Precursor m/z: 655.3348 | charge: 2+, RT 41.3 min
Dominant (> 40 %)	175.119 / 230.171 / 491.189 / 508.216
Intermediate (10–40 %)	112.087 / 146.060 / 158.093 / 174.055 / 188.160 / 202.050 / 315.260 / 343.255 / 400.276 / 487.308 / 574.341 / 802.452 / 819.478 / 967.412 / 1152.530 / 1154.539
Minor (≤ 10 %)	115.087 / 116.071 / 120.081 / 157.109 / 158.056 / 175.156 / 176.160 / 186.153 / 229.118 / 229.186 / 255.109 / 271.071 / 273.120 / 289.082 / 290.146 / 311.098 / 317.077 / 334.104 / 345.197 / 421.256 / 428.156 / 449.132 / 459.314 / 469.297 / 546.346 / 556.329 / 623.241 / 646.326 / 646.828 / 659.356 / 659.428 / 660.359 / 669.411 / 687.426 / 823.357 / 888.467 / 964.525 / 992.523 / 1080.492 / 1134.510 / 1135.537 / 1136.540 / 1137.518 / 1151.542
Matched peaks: 112.087 immonium R-NH3, 157.109 y1-H2O+, 158.093 y1-NH3+, 175.119 y1+, 229.118 int LD, 230.171 cleaved tag, 273.120 y2-NH3+, 290.146 y2+, 315.260 a1+, 334.104 int DW[+31.9898], 343.255 b1+, 400.276 b2+, 449.132 int DW[+31.9898]D, 459.314 a3+, 469.297 b3-H2O+, 487.308 b3+, 491.189 y3-NH3+, 508.216 y3+, 546.346 a4+, 556.329 b4-H2O+, 574.341 b4+, 623.241 y4+, 646.326 precursor-H2O++, 646.828 precursor-H2O++ isotope, 659.428 a5+, 669.411 b5-H2O+, 687.426 b5+, 802.452 b6+, 823.357 y6+, 967.412 y8+
Proposed sequence: [+229.1629]-LGSSLDW[+31.9898]DR - probable
PTMs: a TMT 6/10/11-plex tag on the N-terminus and dioxidation on W7
Mass error: +2.9 ppm
Matched intensity: 71%
Cleavages seen: 8 of 8
From protein: Valine--tRNA ligase (Vars1, Q9Z1Q9)
Protein positions: 433-441

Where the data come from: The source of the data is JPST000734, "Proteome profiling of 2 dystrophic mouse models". Species: Mus musculus. Sample details: strain: C57BL/6 background; material: tibialis anterior muscle; health: mixed: healthy and Duchenne muscular dystrophy models; time: 80 weeks of age; multiplexed genotypes: wild type, mdx, mdx52 (3 mice each); fraction: IEF fraction 30. The proteins underwent trypsin digestion. The spectra come from Q Exactive, and fragmentation was by HCD.